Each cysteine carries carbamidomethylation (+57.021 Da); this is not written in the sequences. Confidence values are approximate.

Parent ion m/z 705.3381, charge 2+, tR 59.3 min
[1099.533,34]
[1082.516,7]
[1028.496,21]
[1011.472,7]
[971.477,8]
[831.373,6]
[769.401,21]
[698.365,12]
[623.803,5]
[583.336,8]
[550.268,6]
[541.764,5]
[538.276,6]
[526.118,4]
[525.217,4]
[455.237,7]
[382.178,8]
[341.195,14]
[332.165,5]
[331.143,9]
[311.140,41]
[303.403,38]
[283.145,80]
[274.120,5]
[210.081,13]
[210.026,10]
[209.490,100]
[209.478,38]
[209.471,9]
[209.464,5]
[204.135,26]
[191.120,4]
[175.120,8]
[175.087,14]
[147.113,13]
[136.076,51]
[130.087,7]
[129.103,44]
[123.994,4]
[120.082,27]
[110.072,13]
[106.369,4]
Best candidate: YFAGW(ox)ADKNHGK
ID confidence: fairly high, 90%
PTMs: oxidation on W5; Elemental formula: C65H88N18O18; Calculated mass: 1408.6524 Da; Precursor error: +6.6 ppm; Intensity explained: 64%; Order taken from the database: none
Peak identities:
imm H: 110.072
imm F: 120.082
y1-H2O: 129.103
y1-NH3: 130.087
imm Y: 136.076
y1: 147.113
y2: 204.135
internal-W(ox)A: 274.120
a2: 283.145
b2: 311.140
internal-AGW(ox): 331.143
y3: 341.195
b3: 382.178
y4: 455.237
y10-NH3++: 541.764
y10++: 550.268
y5: 583.336
y11++: 623.803
y6: 698.365
y7: 769.401
y8: 971.477
y9-NH3: 1011.472
y9: 1028.496
y10-NH3: 1082.516
y10: 1099.533

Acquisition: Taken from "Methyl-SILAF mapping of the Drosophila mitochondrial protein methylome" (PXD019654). The sample under study is from Drosophila melanogaster. Proteins were digested with trypsin. Note that fragmentation was by HCD.